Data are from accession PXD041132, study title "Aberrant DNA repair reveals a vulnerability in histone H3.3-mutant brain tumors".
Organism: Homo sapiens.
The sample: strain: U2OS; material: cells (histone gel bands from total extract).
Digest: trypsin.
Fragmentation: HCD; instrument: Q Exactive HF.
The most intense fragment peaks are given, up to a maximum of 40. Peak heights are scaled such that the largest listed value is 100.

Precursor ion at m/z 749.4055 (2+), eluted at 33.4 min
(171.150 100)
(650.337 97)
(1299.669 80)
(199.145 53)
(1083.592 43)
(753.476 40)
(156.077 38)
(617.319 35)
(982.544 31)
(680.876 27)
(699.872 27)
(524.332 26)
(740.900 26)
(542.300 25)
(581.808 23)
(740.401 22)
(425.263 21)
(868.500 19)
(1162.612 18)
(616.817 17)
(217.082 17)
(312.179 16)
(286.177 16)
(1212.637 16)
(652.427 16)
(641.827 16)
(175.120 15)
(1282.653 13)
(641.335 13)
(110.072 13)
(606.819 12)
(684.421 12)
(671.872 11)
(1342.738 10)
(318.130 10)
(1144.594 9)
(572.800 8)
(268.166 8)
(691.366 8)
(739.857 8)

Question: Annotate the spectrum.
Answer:
- y1+ +H, 156.08
- y2+ +R, 312.18
- y3+ +L, 425.26
- y4+ +V, 524.33
- y5+ +K, 652.43
- y6+ +T, 753.48
- y7+ +D, 868.50
- y8+ +N, 982.54
- y9+ +T, 1083.59
- y9++, 542.30
- y10+ +E, 1212.64
- y10++, 606.82
- y11+ +S, 1299.67
- y11++, 650.34
- y12++ +V, 699.87
- b2+ +VV, 199.15
- b3+ +S, 286.18
- b12+, 1342.74
- b12++, 671.87
- y11-NH3+, 1282.65
- y11-H2O++, 641.34
- y11-NH3++, 641.83
- y12-NH3++, 691.37
- b3-H2O+, 268.17
- a2+, 171.15
- parent-H2O++, 740.40
- parent-NH3++, 740.90
- internal SE, 217.08
- internal SET, 318.13
- Imm-H, 110.07

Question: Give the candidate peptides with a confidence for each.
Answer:
- VVSETNDTKVLRH - 0.99

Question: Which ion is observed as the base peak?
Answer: It is a2+ at m/z 171.150: the first 2 residues (VV), charge 1+, minus CO.

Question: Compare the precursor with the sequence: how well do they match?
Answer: Calculated m/z: 749.4046; error: +1.2 ppm.

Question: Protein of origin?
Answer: Keratin, type I cytoskeletal 18 (KRT18, P05783), residues 418 to 430.

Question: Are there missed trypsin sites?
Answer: The missed-cleavage count is 2, with no cut after K9 and R12.